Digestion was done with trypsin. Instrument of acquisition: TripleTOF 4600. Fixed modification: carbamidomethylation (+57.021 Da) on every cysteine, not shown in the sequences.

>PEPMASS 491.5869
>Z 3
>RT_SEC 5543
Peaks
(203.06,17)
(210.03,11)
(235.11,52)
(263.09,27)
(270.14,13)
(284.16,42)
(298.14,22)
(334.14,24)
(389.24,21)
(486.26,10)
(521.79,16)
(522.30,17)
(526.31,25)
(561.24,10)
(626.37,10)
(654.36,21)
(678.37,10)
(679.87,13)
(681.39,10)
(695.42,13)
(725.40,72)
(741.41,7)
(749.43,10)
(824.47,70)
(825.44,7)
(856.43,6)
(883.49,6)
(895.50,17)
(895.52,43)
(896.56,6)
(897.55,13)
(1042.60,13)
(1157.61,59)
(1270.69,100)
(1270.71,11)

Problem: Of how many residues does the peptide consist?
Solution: The peptide has 13 residues.

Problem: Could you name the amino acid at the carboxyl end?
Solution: Lysine, symbol K.

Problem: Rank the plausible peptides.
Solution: DSLDFAVAQHLEK
Confidence: 0.99
Other contenders: n/a

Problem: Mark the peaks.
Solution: 389.24 is y3, 654.36 is y5, 725.40 is y6, 824.47 is y7, 895.50 is y8, 521.79 is y9 2+, 1157.61 is y10, 1270.69 is y11, 203.06 is b2, 298.14 is b3-H2O, 334.14 is int DFA

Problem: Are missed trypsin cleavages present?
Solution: No missed sites.

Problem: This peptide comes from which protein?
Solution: Small ribosomal subunit protein mS27 (mrps27.L, A0A8J0VBR2), residues 286 to 298 (not unique: other genes encoding it, 2).